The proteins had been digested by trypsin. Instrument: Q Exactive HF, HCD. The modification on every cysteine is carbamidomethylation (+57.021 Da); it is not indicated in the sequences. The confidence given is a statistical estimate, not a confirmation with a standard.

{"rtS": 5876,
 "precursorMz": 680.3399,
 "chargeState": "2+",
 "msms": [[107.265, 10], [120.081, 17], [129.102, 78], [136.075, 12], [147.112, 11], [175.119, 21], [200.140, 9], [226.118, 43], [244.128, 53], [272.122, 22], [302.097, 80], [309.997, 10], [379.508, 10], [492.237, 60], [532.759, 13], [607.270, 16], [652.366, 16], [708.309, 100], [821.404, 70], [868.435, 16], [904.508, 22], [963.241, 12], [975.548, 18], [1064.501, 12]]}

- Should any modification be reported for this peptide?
  Yes, record cyclisation to pyroglutamate on the N-terminus.

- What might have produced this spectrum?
  (-17.03)-QAIDKITDWMR
Chance of being right: 99%

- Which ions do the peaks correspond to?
  175.119: y1, 492.237: y3, 607.270: y4, 708.309: y5, 821.404: y6, 1064.501: y8, 532.759: y8++, 652.366: b6, 868.435: b8, 244.128: int(DK)

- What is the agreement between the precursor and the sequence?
  Against the calculated m/z of 680.3399, the error is 0.0 ppm.

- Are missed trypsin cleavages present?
  The number of missed sites is 1: after K5.

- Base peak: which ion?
  Ion: y5. m/z: 708.309. Corresponds to the last 5 residues (TDWMR), charge 1+.